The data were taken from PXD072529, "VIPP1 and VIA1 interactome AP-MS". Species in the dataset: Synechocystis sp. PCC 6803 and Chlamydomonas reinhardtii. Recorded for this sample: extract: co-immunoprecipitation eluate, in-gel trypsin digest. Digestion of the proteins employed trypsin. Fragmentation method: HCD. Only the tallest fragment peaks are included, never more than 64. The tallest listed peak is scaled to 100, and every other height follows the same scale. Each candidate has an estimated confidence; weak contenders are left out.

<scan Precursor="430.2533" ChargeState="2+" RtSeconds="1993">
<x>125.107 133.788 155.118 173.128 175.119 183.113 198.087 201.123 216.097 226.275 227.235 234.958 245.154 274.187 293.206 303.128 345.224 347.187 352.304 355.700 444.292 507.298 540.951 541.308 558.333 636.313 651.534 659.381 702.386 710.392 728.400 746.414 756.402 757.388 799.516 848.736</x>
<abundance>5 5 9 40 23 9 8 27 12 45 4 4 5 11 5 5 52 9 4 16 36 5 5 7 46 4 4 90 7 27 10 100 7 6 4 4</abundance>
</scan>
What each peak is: a2 = 173.128, y1 = 175.119, b2-H2O = 183.113, internal TN-H2O = 198.087, b2 = 201.123, internal TN = 216.097, y2 = 274.187, internal STN = 303.128, y3 = 345.224, y4 = 444.292, y5-NH3 = 541.308, y5 = 558.333, y6 = 659.381, y7-H2O = 728.400, y7 = 746.414
Match: LSTNVAVR
Certainty: high, 99%
Lower-ranked matches: none
Modifications: none | Precursor mass error: -0.3 ppm | Explained intensity: 72% | From protein: 40S ribosomal protein S8 (CHLRE_06g272800v5, A8HVQ1) | Location: 38-45 | Organism: Chlamydomonas reinhardtii